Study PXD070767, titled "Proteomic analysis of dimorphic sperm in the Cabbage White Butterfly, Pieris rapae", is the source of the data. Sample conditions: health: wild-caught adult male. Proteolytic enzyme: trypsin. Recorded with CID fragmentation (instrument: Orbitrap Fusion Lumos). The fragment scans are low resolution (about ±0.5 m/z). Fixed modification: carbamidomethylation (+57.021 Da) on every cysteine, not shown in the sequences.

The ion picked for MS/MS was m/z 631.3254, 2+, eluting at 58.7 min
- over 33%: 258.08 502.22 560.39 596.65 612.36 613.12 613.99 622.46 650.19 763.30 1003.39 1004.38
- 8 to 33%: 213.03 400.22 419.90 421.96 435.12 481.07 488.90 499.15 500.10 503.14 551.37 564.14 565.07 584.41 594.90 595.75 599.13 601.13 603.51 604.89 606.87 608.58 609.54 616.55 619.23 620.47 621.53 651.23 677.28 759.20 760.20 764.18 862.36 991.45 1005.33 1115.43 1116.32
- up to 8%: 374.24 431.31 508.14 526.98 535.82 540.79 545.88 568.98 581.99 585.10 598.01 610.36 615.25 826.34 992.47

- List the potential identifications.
  AAQEVLM(ox)ENIK
Estimated confidence: 99%

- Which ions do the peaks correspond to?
  374.24 y3, 400.22 b4, 481.07 b5-H2O, 499.15 b5, 503.14 y4, 551.37 y9-H2O 2+, 560.39 y9 2+, 595.75 y10 2+, 612.36 b6, 622.46 precursor-H2O 2+, 650.19 y5, 651.23 y5 isotope, 759.20 b7, 763.30 y6, 764.18 y6 isotope, 862.36 y7, 991.45 y8, 992.47 y8 isotope, 1115.43 b10, 1116.32 b10 isotope